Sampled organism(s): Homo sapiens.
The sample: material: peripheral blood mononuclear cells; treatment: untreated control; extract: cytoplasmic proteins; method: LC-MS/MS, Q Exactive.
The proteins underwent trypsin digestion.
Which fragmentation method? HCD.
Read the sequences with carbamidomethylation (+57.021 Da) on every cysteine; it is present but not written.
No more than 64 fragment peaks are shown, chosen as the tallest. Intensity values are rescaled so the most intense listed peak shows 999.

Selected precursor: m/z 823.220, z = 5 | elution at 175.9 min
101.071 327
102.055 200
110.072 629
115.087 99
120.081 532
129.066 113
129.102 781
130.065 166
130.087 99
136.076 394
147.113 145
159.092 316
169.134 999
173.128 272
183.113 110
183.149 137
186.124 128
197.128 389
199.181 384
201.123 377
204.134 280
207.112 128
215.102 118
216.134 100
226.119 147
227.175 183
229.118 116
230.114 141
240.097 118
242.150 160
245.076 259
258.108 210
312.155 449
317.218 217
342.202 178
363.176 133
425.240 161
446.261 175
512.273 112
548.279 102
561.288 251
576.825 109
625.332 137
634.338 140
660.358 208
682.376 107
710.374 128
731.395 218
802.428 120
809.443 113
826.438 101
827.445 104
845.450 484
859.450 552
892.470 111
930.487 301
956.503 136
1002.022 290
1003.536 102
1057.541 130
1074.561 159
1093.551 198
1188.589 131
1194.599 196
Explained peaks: 147.113: y1, 204.134: y2, 317.218: y3, 446.261: y4, 561.288: y5, 660.358: y6, 731.395: y7, 802.428: y8, 859.450: y9, 930.487: y10, 1093.551: y11, 1194.599: y12, 1002.022: y19²⁺, 197.128: b2, 312.155: b3, 425.240: b4, 512.273: b5, 826.438: b7, 634.338: b12²⁺, 129.102: y1-H2O, 130.087: y1-NH3, 186.124: y2-H2O, 1057.541: y20-NH3²⁺, 625.332: b12-H2O²⁺, 169.134: a2, 129.066: internal AG, 173.128: internal LS-CO, 183.113: internal LS-H2O, 201.123: internal LS, 215.102: internal VD, 216.134: internal SK, 226.119: internal QP, 229.118: internal DL, 230.114: internal QE-CO, 240.097: internal QE-H2O, 242.150: internal LQ, 245.076: internal DE, 258.108: internal QE, 363.176: internal PQH, 710.374: internal PQHPLH, 101.071: Q immonium, 102.055: E immonium, 110.072: H immonium, 136.076: Y immonium, 159.092: W immonium, 827.445: b7 13C
Proposed peptide: PVDLSKWSGPLSLQEVDEQPQHPLHVTYAGAAVDELGK isolated at M+1, 0.45 or PVDLSKWSGPLSLQEVDEQ[Deamidated]PQHPLHVTYAGAAVDELGK, 0.30 or PVDLSKWSGPLSLQ[Deamidated]EVDEQPQHPLHVTYAGAAVDELGK, 0.10
Species: Homo sapiens; Observed mass: 4111.064 Da (M+1 peak)